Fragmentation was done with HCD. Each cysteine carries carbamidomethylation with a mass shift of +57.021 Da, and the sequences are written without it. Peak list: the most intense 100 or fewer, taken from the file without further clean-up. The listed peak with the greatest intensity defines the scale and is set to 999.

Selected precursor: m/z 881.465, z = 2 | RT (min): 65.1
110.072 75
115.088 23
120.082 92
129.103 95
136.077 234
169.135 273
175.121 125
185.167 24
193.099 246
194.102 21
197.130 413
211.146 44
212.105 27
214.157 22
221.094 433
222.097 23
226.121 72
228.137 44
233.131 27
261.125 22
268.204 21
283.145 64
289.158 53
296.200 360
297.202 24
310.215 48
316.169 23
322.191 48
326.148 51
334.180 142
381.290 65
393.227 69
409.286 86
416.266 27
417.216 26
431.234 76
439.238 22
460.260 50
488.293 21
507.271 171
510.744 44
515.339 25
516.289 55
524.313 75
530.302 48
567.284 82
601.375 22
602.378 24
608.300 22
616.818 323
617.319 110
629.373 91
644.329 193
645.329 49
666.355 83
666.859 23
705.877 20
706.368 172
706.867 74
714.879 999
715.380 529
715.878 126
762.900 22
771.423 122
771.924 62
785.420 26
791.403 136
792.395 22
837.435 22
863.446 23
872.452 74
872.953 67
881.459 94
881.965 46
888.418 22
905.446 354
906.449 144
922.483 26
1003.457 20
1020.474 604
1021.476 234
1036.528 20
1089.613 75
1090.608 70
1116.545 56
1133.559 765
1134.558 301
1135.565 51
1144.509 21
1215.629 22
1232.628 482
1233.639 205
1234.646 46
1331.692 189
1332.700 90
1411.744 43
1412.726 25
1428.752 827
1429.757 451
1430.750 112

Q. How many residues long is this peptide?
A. 15 residues in total.

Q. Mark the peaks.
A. 175.121 -> y1 +R, 322.191 -> y2 +F, 393.227 -> y3 +A, 507.271 -> y4 +N, 644.329 -> y5 +H, 791.403 -> y6 +F, 905.446 -> y7 +N, 1020.474 -> y8 +D, 510.744 -> y8++, 1133.559 -> y9 +I, 567.284 -> y9++, 1232.628 -> y10 +V, 616.818 -> y10++, 1331.692 -> y11 +V, 666.355 -> y11++, 1428.752 -> y12 +P, 714.879 -> y12++, 771.423 -> y13++ +L, 221.094 -> b2 +GY, 334.180 -> b3 +L, 431.234 -> b4 +P, 530.302 -> b5 +V, 629.373 -> b6 +V, 888.418 -> y7-NH3, 1003.457 -> y8-NH3, 608.300 -> y10-NH3++, 705.877 -> y12-H2O++, 706.368 -> y12-NH3++, 316.169 -> b3-H2O, 193.099 -> a2, 601.375 -> a6, 169.135 -> PV-CO internal, 197.130 -> PV internal, 211.146 -> LP internal, 296.200 -> PVV internal, 310.215 -> LPV internal, 409.286 -> LPVV internal, 524.313 -> PVVID internal, 110.072 -> immonium H, 120.082 -> immonium F, 136.077 -> immonium Y, 194.102 -> a2 M+1, 222.097 -> b2 M+1, 297.202 -> PVV internal M+1, 617.319 -> y10++ M+1, 645.329 -> y5 M+1, 666.859 -> y11++ M+1, 706.867 -> y12-NH3++ M+1, 715.380 -> y12++ M+1, 715.878 -> y12++ M+2, 771.924 -> y13++ M+1, 906.449 -> y7 M+1, 1021.476 -> y8 M+1, 1134.558 -> y9 M+1, 1135.565 -> y9 M+2, 1233.639 -> y10 M+1, 1234.646 -> y10 M+2, 1332.700 -> y11 M+1, 1429.757 -> y12 M+1, 1430.750 -> y12 M+2

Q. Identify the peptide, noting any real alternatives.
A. GYLPVVIDNFHNAFR 0.99

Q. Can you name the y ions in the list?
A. y1, y2, y3, y4, y5, y6, y7, y8, y9, y10, y11, y12 and y13.

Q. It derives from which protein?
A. UDP-glucose 4-epimerase (GALE, Q14376), residues 26 to 40.